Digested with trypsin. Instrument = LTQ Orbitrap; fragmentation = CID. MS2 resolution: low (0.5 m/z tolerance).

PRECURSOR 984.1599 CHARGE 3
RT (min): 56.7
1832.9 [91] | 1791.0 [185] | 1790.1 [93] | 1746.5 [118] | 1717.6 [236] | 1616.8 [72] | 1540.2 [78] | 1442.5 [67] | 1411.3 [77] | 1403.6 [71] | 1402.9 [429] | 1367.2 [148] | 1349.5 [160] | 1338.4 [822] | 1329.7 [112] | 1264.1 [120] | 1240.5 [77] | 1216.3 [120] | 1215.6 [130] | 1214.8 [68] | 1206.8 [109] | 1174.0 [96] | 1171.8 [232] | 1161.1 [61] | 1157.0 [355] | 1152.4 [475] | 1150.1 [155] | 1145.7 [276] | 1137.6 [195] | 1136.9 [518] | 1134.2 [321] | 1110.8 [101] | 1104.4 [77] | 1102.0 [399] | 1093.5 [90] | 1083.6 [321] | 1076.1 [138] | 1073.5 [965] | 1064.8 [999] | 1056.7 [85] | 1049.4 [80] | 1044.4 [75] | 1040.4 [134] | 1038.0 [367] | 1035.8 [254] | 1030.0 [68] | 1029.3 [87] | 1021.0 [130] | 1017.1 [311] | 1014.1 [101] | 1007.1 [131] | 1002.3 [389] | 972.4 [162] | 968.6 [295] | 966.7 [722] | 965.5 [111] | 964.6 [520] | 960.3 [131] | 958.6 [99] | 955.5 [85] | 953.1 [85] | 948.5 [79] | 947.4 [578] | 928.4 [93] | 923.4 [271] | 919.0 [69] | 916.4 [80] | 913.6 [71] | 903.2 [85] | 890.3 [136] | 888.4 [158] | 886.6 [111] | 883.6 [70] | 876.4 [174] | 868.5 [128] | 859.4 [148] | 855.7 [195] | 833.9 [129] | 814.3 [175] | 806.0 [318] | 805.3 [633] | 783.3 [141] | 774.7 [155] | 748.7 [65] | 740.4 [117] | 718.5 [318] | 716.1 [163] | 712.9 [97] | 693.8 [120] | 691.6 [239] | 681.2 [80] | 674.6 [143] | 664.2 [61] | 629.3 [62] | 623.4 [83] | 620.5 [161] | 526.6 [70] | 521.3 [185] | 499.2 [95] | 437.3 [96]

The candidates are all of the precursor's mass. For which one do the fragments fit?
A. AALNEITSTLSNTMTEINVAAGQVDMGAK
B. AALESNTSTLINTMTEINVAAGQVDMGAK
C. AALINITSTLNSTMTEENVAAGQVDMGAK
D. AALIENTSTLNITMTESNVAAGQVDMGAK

Answer: A
For the b and y ions, the match counts are 16 for A, 13 for B, 8 for C and 12 for D.

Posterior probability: 0.99
Identified fragments:
499.2,b5
521.3,y5
620.5,y6
805.3,y8
859.4,y9-NH3 or y17-H2O^2
868.5,y17^2
876.4,y9
883.6,b9-H2O
916.4,y18-H2O^2
947.4,y10
948.5,y10 iso1
953.1,b18^2
1002.3,b19^2
1038.0,b20^2
1064.8,b21-H2O^2
1073.5,b21^2
1076.1,y21^2
1083.6,b11-H2O
1102.0,b22^2
1157.0,b23-H2O^2
1161.1,y23-H2O^2
1206.8,b24-H2O^2
1215.6,b12 or b24^2
1329.7,b26-H2O^2
1367.2,b27^2
1402.9,b28^2 or y14
1616.8,y16-H2O
1791.0,b17